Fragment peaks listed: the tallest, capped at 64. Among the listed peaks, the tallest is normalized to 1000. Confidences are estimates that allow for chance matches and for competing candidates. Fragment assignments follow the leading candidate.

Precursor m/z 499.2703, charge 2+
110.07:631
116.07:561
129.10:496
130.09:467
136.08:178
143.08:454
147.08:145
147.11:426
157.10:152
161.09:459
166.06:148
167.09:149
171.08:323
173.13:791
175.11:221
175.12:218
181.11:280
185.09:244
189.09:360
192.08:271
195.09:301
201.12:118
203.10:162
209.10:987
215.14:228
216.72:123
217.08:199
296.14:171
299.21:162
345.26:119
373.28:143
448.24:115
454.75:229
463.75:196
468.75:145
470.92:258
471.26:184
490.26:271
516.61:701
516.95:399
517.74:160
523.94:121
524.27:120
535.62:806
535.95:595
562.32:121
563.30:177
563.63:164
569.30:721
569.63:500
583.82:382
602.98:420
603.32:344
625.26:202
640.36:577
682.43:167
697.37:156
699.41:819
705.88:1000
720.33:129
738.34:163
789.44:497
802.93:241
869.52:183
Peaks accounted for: 209.10 [b(2)+], 110.07 [immonium H], 789.44 [y(7)+], 129.10 [y(1)-H2O+], 130.09 [y(1)-NH3+], 147.11 [y(1)+], 181.11 [a(2)+], 490.26 [precursor-H2O++], 454.75 [y(8)-H2O++], 625.26 [b(6)+], 463.75 [y(8)++], 738.34 [b(7)+], 373.28 [y(3)+], 720.33 [b(7)-H2O+]
Top candidate: AHTEADLLK
Assignment confidence: confident, 99%
Competing matches: nothing close
Elemental formula: C43H72N12O15
Calculated monoisotopic mass: 996.5240 Da
Precursor mass error: +2.0 ppm
Share of listed intensity explained: 24%
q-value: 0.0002
From protein: Acetyl-coenzyme A synthetase (A0A0F7SUN2)
Residues: 587-595
Species: Phaffia rhodozyma

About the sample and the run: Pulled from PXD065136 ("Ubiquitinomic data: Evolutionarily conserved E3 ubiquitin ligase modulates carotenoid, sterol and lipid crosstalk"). The sample was obtained from Phaffia rhodozyma. Sample details: strain: CBS 6938; genotype: wild type; material: cells; time: 12 h culture; extract: K-ε-GG ubiquitin remnant peptide enrichment. The digesting enzyme was trypsin. Data were collected with HCD fragmentation on Q Exactive HF-X.